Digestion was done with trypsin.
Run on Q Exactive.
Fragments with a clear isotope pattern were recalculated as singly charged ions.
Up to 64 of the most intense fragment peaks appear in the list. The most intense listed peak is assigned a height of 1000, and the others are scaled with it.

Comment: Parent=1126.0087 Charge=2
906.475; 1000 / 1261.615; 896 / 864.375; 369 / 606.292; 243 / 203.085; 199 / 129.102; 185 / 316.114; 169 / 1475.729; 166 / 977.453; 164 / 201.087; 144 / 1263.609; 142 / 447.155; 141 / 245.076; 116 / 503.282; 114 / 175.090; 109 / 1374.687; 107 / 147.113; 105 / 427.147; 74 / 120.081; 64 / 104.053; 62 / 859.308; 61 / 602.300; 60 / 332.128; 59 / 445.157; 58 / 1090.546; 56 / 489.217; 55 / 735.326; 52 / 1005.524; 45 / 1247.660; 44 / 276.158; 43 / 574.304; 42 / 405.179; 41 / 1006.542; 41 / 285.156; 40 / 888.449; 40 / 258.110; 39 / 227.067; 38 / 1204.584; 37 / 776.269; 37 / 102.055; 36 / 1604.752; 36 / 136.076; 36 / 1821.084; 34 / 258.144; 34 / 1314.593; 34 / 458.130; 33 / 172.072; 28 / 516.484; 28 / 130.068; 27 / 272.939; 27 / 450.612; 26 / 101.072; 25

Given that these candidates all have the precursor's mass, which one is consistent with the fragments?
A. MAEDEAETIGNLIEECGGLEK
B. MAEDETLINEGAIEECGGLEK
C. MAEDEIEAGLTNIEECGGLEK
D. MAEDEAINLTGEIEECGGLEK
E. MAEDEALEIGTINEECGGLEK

A, MAEDEAETIGNLIEECGGLEK.

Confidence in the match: 99%
Interpreted peaks: 147.113 y1; 276.158 y2; 503.282 y5; 606.292 y6; 735.326 y7; 864.375 y8; 977.453 y9; 1090.546 y10; 1204.584 y11; 1261.615 y12; 1374.687 y13; 1475.729 y14; 1604.752 y15; 203.085 b2; 332.128 b3; 447.155 b4; 776.269 b7; 129.102 y1-18; 258.144 y2-18; 859.308 b8-18; 175.090 a2; 172.072 int GN; 201.087 int AE; 227.067 int ED-18; 245.076 int ED; 285.156 int IGN; 316.114 int AED; 445.157 int AEDE; 102.055 immonium E; 104.053 immonium M